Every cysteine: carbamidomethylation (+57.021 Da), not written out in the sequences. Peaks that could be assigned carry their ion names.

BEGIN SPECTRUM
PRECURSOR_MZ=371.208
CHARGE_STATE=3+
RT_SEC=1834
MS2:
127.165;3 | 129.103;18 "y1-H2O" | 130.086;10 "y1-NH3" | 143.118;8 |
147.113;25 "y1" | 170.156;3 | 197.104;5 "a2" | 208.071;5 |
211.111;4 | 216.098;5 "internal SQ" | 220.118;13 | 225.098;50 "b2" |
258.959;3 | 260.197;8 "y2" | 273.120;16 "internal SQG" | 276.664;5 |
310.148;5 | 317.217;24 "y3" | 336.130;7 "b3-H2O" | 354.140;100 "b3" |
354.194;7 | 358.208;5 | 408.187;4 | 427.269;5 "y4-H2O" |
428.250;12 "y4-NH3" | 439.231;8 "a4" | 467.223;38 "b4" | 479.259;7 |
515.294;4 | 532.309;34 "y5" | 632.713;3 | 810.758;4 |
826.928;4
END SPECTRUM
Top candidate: SHEIISQGLK (confidence 99%)
Modified residues: none
Calculated monoisotopic mass: 1110.6033 Da
Bonds covered: 7 of 9
Protein's organism: Cupriavidus metallidurans
Precursor neutral mass: 1110.602 Da
Order taken from the database: S1-H2, S6-Q7

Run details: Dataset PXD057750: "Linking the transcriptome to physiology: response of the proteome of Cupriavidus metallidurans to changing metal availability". Biological source: Cupriavidus metallidurans CH34. Conditions of this sample: medium: Tris-buffered mineral salt medium with sodium gluconate. The proteins underwent trypsin digestion. Recorded with HCD fragmentation (instrument: Orbitrap Exploris 480).